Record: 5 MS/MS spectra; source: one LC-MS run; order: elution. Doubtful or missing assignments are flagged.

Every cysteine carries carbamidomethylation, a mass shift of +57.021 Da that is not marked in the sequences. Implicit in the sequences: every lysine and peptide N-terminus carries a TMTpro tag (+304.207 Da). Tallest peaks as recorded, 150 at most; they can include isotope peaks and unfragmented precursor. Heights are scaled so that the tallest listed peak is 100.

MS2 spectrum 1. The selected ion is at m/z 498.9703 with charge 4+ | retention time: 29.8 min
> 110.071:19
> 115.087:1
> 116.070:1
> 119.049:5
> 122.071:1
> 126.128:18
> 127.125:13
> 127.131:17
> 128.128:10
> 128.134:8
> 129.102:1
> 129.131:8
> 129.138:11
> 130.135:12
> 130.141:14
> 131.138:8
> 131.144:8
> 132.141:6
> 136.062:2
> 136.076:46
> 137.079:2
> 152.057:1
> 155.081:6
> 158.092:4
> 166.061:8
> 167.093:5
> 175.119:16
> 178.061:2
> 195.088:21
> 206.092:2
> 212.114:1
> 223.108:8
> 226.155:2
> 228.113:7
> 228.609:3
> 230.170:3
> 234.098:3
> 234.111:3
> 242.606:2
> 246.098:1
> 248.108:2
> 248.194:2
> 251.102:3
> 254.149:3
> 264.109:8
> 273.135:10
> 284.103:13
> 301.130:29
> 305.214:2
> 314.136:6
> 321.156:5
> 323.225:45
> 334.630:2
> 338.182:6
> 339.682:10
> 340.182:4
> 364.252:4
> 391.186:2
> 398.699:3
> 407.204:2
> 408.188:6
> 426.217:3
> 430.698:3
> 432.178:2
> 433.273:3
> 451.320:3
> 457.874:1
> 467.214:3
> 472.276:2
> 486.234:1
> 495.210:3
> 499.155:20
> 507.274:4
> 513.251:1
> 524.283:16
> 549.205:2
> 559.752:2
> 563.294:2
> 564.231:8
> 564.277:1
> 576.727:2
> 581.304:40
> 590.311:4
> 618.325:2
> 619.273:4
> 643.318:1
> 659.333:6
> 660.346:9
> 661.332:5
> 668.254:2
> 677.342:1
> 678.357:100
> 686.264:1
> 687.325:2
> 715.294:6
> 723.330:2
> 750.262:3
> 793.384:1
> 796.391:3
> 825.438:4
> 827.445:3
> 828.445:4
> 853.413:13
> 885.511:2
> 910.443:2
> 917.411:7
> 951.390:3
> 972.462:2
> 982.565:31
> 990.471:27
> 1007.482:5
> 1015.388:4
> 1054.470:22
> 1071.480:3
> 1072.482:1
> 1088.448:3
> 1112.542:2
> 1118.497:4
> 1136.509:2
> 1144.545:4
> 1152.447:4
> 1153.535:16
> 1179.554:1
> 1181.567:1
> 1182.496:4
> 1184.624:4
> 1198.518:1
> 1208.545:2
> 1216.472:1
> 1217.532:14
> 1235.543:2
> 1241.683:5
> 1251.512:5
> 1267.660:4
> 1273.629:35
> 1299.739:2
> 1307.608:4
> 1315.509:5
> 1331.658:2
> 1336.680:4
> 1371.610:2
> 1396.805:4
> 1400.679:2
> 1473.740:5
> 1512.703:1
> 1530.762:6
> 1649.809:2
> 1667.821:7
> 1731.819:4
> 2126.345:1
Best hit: YHGHS[+79.9663]M[+15.9949]SDPGVSYR
Chance of being right: 0.50
Runners-up: YHGHSM[+15.9949]S[+79.9663]DPGVSYR, 0.40
Positional isomers that this scan does not fully resolve.
Species: Mus musculus
Peak annotations under the best match: y1 at 175.119, y2 at 338.182, y4 at 524.283, y5 at 581.304, y6 at 678.357, y6²⁺ at 339.682, y7 at 793.384, b8 at 1315.509, y1-NH3 at 158.092, y2-NH3 at 321.156, y3-H2O at 407.204, y3-NH3 at 408.188, y5-H2O at 563.294, y5-NH3 at 564.277, y6-H2O at 660.346, y6-NH3 at 661.332, b8-H3PO4 at 1217.532, b8-CH4SO at 1251.512, b10-H3PO4 at 1371.610, int PGV at 254.149, Imm-H at 110.071, Imm-Y at 136.076, intact tag at 305.214, tag reporter at 126.128, tag reporter at 127.125, tag reporter at 127.131, tag reporter at 128.128, tag reporter at 128.134, tag reporter at 129.131, tag reporter at 129.138, tag reporter at 130.135, tag reporter at 130.141, tag reporter at 131.138, tag reporter at 131.144, tag reporter at 132.141, Imm-Y 13C at 137.079, y6²⁺ 13C at 340.182

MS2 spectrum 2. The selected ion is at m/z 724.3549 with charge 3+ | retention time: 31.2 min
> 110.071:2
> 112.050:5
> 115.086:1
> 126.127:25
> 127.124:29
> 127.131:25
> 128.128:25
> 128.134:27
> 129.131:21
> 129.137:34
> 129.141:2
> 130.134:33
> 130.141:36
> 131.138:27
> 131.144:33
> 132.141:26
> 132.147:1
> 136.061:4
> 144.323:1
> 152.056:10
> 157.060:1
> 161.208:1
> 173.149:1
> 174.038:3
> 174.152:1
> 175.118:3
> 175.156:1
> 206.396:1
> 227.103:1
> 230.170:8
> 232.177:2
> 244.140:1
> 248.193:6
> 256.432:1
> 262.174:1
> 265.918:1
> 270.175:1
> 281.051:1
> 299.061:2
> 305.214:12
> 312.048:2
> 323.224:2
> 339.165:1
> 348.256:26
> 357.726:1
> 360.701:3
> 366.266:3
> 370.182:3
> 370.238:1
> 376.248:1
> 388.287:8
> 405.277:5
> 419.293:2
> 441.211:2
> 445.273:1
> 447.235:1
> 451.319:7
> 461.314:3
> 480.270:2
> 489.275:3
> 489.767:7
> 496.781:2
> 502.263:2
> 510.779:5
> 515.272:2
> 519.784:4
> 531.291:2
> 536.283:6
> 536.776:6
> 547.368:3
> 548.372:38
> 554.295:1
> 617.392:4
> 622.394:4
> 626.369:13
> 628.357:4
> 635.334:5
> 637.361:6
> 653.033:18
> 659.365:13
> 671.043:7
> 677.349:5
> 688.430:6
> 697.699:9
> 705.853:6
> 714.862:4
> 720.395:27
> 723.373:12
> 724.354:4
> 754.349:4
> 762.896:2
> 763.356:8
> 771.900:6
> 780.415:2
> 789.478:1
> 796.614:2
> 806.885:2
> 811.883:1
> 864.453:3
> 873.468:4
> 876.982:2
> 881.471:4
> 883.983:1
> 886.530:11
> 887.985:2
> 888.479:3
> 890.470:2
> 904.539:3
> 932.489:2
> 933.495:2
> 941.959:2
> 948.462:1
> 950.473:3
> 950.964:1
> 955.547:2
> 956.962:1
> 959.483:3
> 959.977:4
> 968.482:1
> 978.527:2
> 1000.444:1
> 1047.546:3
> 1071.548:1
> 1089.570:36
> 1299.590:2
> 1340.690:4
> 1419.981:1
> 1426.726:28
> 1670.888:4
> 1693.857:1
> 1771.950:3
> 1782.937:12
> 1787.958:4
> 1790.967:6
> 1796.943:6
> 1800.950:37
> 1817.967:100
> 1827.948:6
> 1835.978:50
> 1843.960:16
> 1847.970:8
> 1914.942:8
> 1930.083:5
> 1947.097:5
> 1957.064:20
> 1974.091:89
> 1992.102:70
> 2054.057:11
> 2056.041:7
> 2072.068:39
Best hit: RGSDGSRS[+79.9663]PTAS[+79.9663]PK
Chance of being right: 0.95
Calculated monoisotopic mass: 2170.0430 Da
Species: Mus musculus
Peak annotations: y1 at 451.319, y2 at 548.372, b1 at 461.314, b4 at 720.395, b4²⁺ at 360.701, b6 at 864.453, b7²⁺ at 510.779, y3-H3PO4 at 617.392, y4-H3PO4 at 688.430, y5-H3PO4 at 789.478, y6-H3PO4 at 886.530, y10-H3PO4²⁺ at 677.349, y13-H3PO4²⁺ at 806.885, b7-NH3²⁺ at 502.263, b8-H3PO4 at 1089.570, b12-H3PO4²⁺ at 763.356, b13-H3PO4²⁺ at 811.883, precursor³⁺ at 724.354, intact tag at 305.214, tag reporter at 126.127, tag reporter at 127.124, tag reporter at 127.131, tag reporter at 128.128, tag reporter at 128.134, tag reporter at 129.131, tag reporter at 129.137, tag reporter at 129.141, tag reporter at 130.134, tag reporter at 130.141, tag reporter at 131.138, tag reporter at 131.144, tag reporter at 132.141, tag reporter at 132.147

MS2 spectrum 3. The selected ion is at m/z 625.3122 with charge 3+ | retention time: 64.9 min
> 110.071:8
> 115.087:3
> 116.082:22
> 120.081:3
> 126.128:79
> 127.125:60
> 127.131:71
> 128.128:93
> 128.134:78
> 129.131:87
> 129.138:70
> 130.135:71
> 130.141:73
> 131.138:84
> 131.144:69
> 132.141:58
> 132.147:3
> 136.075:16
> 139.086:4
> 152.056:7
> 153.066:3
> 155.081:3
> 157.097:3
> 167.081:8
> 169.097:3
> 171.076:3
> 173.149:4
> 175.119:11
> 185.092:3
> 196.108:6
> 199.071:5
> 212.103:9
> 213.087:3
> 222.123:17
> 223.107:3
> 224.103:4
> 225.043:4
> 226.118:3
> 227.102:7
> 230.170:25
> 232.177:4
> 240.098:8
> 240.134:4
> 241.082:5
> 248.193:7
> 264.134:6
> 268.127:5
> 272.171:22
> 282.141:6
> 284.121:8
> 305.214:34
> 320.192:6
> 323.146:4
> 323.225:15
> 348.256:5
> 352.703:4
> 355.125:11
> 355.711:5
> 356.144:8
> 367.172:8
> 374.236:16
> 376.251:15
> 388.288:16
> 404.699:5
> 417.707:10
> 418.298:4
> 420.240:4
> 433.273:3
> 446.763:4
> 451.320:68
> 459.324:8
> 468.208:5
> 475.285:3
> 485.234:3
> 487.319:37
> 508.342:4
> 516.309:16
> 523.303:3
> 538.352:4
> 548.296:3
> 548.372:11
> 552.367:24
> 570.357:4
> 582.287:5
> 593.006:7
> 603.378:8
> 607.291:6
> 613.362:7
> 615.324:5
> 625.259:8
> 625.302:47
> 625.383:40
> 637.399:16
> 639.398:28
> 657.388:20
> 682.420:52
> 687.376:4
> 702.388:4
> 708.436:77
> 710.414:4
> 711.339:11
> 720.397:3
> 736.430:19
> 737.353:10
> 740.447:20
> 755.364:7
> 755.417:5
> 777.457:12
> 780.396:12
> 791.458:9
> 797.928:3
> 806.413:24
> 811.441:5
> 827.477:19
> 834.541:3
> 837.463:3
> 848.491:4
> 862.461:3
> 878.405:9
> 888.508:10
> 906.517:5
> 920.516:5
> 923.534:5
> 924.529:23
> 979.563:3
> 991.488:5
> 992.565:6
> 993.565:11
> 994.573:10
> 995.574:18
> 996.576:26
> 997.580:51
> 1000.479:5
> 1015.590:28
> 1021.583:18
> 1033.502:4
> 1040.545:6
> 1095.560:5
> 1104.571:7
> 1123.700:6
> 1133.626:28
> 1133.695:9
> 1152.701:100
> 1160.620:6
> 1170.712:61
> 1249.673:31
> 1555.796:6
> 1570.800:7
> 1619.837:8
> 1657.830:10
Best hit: S[+79.9663]ITS[+79.9663]PPSTSTK
Chance of being right: 0.80
Runners-up: S[+79.9663]IT[+79.9663]SPPSTSTK, 0.15; SIT[+79.9663]S[+79.9663]PPSTSTK, 0.05
Positional isomers that this scan does not fully resolve.
Species: Mus musculus
Peak annotations under the best match: y1 at 451.320, y2 at 552.367, y3 at 639.398, y4 at 740.447, y5 at 827.477, y6 at 924.529, y7 at 1021.583, y6-H2O at 906.517, b2-H3PO4 at 487.319, b4-H3PO4 at 755.364, intact tag at 305.214, tag reporter at 126.128, tag reporter at 127.125, tag reporter at 127.131, tag reporter at 128.128, tag reporter at 128.134, tag reporter at 129.131, tag reporter at 129.138, tag reporter at 130.135, tag reporter at 130.141, tag reporter at 131.138, tag reporter at 131.144, tag reporter at 132.141, tag reporter at 132.147

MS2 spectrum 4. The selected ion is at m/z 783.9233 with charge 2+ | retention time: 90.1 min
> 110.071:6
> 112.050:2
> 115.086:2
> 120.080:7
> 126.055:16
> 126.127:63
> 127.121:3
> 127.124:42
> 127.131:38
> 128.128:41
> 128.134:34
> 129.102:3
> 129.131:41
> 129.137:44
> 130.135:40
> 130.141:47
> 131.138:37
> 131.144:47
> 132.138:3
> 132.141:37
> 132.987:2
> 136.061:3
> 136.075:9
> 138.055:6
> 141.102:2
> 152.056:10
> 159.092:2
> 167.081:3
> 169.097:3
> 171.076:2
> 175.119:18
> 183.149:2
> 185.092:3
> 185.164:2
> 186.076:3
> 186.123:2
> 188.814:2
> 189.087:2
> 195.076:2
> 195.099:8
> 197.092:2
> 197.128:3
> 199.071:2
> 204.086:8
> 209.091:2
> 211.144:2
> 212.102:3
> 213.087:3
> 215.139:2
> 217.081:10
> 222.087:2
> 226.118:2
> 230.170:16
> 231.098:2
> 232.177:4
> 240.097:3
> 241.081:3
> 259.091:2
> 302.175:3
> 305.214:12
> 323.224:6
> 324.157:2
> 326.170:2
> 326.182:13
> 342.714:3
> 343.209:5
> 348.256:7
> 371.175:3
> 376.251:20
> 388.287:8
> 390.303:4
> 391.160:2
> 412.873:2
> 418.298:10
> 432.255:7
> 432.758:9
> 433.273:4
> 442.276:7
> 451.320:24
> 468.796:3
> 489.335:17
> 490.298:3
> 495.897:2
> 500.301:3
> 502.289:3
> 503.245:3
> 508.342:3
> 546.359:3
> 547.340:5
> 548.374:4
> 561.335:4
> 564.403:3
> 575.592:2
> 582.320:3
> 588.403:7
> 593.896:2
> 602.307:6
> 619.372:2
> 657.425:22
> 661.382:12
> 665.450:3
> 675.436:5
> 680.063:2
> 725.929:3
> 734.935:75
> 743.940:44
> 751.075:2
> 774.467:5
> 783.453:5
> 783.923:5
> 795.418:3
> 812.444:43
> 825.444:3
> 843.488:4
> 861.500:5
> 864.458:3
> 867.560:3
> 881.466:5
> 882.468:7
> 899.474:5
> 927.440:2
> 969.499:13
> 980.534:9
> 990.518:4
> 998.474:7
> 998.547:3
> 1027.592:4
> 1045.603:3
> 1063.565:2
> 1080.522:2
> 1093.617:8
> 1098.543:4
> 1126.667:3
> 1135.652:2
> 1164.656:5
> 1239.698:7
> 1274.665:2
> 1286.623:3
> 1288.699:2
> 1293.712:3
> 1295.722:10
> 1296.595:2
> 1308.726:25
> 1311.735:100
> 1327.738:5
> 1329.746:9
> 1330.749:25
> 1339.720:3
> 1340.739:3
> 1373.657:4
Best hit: ALVS[+79.9663]PLCVPAR
Chance of being right: 0.99
Calculated monoisotopic mass: 1565.8325 Da
Species: Mus musculus
Peak annotations: y1 at 175.119, y3 at 343.209, y4 at 442.276, y5 at 602.307, y7 at 812.444, b1 at 376.251, b2 at 489.335, b3 at 588.403, y3-NH3 at 326.182, y7-NH3 at 795.418, y8-H3PO4 at 881.466, y9-H3PO4 at 980.534, y10-H3PO4 at 1093.617, b4-H3PO4 at 657.425, b6-H3PO4 at 867.560, b7-H3PO4 at 1027.592, b8-H3PO4 at 1126.667, a1 at 348.256, precursor-H3PO4²⁺ at 734.935, precursor²⁺ at 783.923, int PLC at 371.175, intact tag at 305.214, tag reporter at 126.127, tag reporter at 127.121, tag reporter at 127.124, tag reporter at 127.131, tag reporter at 128.128, tag reporter at 128.134, tag reporter at 129.131, tag reporter at 129.137, tag reporter at 130.135, tag reporter at 130.141, tag reporter at 131.138, tag reporter at 131.144, tag reporter at 132.138, tag reporter at 132.141

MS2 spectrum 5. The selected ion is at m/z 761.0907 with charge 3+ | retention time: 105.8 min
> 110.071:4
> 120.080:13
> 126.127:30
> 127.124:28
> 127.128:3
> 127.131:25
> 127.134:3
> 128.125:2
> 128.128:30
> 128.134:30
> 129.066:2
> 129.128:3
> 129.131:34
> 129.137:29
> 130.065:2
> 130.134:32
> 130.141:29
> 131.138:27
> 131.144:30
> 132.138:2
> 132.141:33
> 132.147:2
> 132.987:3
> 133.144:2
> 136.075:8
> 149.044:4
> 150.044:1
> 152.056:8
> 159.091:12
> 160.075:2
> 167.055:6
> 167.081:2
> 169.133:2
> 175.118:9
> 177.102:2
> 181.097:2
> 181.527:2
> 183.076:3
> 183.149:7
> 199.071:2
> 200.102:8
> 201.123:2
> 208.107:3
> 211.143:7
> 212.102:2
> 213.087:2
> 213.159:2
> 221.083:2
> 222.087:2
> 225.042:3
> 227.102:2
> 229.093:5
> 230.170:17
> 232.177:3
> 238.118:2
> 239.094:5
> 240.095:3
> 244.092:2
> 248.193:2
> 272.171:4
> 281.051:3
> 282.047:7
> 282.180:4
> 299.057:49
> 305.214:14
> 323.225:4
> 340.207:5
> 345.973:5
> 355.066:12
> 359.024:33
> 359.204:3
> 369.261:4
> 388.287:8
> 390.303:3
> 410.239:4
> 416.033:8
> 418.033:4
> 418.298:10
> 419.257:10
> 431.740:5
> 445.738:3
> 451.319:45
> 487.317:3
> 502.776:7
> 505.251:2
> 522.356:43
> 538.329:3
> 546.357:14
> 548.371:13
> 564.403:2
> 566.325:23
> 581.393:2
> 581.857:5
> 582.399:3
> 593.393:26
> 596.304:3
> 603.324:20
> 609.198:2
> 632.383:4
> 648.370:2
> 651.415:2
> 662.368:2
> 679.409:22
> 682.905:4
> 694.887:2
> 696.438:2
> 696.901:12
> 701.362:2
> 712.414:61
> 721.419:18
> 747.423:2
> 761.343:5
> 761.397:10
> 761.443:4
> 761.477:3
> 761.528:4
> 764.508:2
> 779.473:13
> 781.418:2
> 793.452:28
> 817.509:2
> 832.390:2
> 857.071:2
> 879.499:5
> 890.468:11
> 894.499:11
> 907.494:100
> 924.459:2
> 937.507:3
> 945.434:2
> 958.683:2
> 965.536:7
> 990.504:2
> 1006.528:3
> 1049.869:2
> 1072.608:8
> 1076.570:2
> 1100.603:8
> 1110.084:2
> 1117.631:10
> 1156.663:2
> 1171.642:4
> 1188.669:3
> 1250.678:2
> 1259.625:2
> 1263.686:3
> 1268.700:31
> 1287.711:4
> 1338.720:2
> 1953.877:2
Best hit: NFINNPLAQADWAAK
Chance of being right: 0.99
Calculated monoisotopic mass: 2280.2512 Da
Species: Mus musculus
Peak annotations: y1 at 451.319, y2 at 522.356, y3 at 593.393, y4 at 779.473, y5 at 894.499, y6 at 965.536, b1 at 419.257, b2 at 566.325, b3 at 679.409, b4 at 793.452, b5 at 907.494, b7 at 1117.631, b8 at 1188.669, y7-NH3 at 1076.570, b5-NH3 at 890.468, b7-NH3 at 1100.603, b8-NH3 at 1171.642, a2 at 538.329, a3 at 651.415, a5 at 879.499, int PL-CO at 183.149, int AQ at 200.102, int PL at 211.143, int NP at 212.102, int NN at 229.093, int PLA at 282.180, int PLAQ at 410.239, int PLAQAD at 596.304, Imm-F at 120.080, Imm-W at 159.091, intact tag at 305.214, tag reporter at 126.127, tag reporter at 127.124, tag reporter at 127.128, tag reporter at 127.131, tag reporter at 127.134, tag reporter at 128.125, tag reporter at 128.128, tag reporter at 128.134, tag reporter at 129.128, tag reporter at 129.131, tag reporter at 129.137, tag reporter at 130.134, tag reporter at 130.141, tag reporter at 131.138, tag reporter at 131.144, tag reporter at 132.138, tag reporter at 132.141, tag reporter at 132.147, tag reporter at 133.144

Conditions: Sample: Mus musculus. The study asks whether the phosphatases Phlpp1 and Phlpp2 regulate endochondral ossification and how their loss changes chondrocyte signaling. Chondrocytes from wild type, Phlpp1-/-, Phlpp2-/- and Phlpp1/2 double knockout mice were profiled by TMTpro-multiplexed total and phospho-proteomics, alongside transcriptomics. Experimental condition: material: chondrocytes; extract: phosphopeptide enriched (Fe-NTA); fraction: 03. Enzyme used for proteolysis: trypsin. The instrument was Orbitrap Fusion Lumos.